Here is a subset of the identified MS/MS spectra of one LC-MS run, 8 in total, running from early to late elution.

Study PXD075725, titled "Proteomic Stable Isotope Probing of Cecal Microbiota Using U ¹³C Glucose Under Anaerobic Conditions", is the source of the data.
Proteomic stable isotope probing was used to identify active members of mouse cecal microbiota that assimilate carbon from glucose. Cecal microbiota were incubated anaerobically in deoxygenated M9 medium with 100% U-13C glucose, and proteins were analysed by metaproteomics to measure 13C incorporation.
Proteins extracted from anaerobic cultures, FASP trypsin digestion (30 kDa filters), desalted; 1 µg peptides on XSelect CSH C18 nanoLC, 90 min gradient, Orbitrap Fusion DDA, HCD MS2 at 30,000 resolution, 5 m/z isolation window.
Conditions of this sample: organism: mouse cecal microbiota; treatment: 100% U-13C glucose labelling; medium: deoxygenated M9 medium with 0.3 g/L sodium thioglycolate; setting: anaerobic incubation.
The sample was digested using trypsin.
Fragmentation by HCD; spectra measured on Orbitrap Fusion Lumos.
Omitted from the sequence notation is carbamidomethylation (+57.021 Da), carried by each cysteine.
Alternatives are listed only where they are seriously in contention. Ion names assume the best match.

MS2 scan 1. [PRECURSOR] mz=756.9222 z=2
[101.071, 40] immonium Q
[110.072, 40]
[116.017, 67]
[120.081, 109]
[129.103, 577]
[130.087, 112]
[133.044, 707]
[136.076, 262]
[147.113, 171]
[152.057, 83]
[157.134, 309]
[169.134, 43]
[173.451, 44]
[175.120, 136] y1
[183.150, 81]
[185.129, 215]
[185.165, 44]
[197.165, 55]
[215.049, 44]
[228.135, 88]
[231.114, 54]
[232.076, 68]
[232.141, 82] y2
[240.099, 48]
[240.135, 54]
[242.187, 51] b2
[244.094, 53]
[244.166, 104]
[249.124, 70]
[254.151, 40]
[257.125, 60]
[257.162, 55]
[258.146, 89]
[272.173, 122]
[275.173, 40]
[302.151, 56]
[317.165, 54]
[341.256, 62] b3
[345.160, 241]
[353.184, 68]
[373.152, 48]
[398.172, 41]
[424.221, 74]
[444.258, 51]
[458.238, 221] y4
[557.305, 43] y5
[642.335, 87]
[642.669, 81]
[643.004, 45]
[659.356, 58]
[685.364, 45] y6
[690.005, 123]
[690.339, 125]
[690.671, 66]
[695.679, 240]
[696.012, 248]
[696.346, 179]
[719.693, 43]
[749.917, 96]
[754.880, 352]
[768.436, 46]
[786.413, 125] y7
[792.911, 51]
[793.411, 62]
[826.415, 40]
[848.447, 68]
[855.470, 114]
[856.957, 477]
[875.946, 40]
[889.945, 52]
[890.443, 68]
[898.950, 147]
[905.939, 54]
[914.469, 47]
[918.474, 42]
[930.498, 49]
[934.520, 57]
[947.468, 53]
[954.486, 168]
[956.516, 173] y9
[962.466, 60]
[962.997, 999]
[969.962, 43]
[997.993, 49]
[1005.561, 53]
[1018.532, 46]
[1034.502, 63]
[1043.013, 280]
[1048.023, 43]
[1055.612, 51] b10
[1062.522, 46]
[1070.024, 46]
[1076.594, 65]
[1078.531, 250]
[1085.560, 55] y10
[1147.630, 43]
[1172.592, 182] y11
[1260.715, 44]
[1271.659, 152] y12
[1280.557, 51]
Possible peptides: {"KIVSEGLTQVPEGR": "90%"}

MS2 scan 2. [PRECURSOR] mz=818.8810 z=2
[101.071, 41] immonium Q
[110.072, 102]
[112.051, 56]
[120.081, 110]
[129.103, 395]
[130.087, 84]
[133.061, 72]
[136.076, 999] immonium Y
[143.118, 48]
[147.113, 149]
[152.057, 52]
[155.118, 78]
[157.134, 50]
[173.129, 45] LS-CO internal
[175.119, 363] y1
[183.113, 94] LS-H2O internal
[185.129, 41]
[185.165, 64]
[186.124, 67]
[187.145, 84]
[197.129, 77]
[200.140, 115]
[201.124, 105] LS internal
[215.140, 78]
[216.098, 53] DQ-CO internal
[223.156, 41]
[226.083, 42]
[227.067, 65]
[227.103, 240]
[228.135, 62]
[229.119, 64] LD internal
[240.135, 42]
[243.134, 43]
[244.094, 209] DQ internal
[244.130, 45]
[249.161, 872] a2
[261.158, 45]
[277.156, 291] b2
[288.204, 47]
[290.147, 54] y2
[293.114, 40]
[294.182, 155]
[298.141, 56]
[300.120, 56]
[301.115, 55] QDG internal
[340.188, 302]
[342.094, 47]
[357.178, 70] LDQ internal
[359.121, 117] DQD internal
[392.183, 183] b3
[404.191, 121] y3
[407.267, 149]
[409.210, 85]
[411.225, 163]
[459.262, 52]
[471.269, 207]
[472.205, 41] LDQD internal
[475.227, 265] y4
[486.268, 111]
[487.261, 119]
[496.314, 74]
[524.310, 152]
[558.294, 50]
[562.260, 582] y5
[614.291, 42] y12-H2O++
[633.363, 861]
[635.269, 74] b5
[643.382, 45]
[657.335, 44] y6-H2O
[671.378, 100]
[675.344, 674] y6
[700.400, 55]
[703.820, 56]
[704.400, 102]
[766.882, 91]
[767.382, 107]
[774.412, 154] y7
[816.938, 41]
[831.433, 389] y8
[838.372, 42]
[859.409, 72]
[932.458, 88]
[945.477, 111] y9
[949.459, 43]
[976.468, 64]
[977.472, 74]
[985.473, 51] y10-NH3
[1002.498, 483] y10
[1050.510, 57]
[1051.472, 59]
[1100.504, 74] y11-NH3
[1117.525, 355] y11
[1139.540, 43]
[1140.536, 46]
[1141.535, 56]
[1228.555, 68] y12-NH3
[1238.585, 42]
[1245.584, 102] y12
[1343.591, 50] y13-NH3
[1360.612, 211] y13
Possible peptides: {"YLDQDGNGVLSANDR": "99%"}

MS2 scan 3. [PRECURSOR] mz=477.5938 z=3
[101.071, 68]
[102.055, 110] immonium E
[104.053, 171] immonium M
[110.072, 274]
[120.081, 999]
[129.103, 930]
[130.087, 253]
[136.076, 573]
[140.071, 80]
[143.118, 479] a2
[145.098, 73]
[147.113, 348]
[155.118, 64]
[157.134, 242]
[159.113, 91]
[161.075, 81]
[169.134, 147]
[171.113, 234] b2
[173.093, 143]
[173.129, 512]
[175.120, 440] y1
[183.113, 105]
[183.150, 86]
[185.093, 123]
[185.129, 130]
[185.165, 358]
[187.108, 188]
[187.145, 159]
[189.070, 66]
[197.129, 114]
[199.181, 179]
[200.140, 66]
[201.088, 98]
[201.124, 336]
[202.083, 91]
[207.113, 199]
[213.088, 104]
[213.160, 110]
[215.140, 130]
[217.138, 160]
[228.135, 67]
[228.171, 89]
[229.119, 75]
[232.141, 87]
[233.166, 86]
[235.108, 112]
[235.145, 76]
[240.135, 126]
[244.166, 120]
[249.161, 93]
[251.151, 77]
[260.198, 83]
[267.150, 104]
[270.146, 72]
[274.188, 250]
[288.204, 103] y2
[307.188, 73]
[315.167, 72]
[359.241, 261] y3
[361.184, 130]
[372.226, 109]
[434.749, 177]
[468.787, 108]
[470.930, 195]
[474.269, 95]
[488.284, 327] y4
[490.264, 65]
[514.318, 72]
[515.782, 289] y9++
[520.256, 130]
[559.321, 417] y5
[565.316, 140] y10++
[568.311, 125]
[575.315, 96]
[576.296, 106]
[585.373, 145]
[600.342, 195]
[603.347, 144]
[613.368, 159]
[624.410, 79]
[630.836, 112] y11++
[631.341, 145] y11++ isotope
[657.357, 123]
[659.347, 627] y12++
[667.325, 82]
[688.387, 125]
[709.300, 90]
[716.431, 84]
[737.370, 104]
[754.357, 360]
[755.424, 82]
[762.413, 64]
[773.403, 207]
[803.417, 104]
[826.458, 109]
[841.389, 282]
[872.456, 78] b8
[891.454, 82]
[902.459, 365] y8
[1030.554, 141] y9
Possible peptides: {"IGMVKEDVAEAIR": "99%"}

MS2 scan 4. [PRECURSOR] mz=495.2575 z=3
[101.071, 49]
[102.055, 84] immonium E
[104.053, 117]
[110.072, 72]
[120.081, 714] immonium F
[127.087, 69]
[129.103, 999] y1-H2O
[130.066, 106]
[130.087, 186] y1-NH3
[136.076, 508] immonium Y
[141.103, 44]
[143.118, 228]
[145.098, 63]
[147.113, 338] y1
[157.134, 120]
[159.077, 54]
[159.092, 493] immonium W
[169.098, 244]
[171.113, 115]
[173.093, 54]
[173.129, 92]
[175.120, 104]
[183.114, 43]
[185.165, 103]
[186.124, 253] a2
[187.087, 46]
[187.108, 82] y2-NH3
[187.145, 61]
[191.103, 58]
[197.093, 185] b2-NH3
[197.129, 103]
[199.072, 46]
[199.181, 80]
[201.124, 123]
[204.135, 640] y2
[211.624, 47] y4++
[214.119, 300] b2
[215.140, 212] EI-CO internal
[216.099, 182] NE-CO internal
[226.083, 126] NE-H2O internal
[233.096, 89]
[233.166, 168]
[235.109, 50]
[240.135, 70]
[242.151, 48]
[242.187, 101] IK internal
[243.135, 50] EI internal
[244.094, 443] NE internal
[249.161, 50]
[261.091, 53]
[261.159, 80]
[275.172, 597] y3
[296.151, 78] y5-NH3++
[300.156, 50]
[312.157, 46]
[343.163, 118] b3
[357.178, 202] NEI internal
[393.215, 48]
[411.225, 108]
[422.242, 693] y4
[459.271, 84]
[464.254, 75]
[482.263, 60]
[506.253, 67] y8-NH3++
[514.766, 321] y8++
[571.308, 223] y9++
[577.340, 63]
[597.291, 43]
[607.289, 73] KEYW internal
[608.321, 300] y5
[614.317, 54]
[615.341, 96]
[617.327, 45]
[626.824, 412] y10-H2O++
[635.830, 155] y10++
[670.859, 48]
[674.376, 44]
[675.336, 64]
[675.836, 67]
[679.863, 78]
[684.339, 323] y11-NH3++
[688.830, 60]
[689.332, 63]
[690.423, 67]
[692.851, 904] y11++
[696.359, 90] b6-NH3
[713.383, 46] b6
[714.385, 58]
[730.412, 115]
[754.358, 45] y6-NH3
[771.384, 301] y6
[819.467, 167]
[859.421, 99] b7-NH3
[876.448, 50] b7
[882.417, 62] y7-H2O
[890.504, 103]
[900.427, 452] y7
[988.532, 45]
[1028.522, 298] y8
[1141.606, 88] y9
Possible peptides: {"VNEIKEYWFAGK": "99%"}

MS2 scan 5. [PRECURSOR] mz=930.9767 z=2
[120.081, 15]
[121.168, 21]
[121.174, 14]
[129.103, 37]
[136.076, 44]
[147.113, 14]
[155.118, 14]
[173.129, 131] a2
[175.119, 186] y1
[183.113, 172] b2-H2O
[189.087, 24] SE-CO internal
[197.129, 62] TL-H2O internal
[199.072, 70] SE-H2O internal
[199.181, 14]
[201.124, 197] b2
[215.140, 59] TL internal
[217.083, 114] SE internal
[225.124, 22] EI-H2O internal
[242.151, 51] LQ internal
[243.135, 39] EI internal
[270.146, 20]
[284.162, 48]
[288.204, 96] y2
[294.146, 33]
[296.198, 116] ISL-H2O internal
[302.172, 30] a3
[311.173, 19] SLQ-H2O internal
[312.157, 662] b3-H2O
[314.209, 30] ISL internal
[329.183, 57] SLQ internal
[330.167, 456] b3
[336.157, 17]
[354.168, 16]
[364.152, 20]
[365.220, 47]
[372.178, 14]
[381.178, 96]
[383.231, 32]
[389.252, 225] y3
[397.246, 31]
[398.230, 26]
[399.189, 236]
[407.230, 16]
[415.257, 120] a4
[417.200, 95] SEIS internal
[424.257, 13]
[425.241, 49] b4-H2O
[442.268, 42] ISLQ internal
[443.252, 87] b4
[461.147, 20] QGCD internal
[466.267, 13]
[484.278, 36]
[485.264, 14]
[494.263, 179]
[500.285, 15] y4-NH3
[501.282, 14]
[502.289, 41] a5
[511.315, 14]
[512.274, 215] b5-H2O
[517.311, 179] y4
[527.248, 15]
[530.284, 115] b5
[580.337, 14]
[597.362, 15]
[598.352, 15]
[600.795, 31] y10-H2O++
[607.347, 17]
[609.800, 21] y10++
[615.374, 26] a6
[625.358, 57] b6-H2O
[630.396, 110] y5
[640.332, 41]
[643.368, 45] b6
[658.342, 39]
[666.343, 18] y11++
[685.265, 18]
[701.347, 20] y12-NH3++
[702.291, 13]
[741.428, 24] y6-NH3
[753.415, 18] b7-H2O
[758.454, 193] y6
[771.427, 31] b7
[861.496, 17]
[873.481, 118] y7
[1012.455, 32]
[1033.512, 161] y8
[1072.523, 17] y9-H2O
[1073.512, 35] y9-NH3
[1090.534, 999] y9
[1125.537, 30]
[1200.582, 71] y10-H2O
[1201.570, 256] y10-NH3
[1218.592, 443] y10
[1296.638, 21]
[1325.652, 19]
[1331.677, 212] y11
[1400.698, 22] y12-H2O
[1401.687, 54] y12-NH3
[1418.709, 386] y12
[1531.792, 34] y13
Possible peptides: {"ISEISLQGCDQLQTLR": "99%"}

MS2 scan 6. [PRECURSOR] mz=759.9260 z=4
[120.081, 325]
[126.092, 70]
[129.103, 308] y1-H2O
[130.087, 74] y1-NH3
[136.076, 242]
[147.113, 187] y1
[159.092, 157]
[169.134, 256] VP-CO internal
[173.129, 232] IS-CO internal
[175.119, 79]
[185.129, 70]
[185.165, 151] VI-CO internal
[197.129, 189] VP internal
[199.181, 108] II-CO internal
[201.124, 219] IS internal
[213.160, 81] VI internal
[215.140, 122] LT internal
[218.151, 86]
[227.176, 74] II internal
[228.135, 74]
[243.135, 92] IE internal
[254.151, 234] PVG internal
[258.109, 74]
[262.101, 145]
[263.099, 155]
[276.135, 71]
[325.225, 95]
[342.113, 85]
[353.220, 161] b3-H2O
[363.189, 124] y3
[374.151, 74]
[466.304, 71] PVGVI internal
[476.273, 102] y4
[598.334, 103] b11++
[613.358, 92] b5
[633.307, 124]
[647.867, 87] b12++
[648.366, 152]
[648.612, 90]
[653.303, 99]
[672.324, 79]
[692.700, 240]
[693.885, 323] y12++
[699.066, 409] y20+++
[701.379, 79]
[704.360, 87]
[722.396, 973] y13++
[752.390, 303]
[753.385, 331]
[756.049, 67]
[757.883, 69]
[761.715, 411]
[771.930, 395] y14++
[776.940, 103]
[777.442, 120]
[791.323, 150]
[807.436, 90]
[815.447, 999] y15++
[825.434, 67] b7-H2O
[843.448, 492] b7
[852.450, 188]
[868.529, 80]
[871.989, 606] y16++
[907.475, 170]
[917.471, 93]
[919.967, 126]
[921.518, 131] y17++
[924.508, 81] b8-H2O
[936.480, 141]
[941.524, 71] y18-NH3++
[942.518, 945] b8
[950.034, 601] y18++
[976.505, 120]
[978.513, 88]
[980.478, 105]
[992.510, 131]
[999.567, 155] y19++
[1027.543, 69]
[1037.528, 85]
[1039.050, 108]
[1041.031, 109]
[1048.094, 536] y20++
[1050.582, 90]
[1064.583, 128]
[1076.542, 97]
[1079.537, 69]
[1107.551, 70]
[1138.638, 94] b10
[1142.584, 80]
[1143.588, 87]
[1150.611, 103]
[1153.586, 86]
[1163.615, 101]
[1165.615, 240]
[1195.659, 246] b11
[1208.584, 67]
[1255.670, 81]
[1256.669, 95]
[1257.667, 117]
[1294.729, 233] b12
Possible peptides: {"KIEELTEVPVGVISVGPDRTQTVIISEK": "99%"}

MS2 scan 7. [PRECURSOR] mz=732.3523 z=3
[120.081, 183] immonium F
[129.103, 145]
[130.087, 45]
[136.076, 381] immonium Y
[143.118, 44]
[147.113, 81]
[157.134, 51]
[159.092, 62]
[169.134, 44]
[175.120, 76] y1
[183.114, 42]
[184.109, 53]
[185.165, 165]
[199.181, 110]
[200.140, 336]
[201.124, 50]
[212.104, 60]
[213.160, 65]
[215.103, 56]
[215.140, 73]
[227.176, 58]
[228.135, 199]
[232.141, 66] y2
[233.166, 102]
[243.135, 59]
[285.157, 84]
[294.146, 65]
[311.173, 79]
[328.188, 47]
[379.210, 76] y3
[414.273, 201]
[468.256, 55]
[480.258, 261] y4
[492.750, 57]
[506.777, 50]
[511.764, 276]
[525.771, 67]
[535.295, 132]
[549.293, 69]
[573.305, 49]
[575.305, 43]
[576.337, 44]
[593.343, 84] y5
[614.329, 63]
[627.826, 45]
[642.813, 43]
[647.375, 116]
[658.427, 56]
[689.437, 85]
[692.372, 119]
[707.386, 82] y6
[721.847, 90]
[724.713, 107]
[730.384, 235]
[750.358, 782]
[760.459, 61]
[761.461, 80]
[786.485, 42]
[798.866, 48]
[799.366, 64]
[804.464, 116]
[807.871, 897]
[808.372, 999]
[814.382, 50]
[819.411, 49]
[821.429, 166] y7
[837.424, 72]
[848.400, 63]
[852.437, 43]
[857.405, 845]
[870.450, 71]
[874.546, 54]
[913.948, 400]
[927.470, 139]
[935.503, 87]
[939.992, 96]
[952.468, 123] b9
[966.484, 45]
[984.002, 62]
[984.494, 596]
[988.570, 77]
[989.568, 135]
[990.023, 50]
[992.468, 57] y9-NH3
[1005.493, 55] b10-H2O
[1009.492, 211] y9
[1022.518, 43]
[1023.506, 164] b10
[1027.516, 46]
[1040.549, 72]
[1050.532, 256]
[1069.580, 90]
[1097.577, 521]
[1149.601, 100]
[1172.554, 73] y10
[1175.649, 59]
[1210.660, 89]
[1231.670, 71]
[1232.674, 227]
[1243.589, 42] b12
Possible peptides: {"EPVPSVVDEAYGMNNITFGR": "99%"}

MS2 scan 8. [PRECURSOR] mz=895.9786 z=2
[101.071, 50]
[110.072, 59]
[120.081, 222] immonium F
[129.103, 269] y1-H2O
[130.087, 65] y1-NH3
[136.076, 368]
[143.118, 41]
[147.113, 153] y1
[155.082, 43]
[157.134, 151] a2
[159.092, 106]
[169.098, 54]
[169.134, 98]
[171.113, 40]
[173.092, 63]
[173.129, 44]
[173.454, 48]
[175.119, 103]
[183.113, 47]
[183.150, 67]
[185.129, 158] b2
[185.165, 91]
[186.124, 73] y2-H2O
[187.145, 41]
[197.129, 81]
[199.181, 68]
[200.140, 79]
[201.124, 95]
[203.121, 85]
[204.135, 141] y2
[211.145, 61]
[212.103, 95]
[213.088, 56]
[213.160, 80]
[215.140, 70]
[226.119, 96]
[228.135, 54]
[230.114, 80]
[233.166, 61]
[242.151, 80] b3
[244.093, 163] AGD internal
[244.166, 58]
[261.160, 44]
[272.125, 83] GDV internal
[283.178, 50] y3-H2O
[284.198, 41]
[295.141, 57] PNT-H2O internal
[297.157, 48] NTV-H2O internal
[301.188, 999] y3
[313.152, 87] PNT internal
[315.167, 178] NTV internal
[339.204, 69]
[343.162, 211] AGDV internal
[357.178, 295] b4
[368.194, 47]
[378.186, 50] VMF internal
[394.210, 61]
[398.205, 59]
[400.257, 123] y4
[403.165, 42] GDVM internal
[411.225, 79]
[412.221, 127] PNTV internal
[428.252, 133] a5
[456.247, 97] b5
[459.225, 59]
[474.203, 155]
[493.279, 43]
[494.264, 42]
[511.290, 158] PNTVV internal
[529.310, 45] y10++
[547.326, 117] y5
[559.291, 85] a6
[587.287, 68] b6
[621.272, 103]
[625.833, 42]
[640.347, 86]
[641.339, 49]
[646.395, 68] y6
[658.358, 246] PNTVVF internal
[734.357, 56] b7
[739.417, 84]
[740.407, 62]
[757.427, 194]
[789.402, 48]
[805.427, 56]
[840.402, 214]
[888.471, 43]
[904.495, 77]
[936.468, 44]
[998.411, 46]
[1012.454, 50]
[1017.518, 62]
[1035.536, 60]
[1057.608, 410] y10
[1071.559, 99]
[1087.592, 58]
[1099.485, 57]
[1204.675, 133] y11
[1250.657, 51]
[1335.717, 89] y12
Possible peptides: {"IAGDVMFPNTVVFVPGK": "99%"}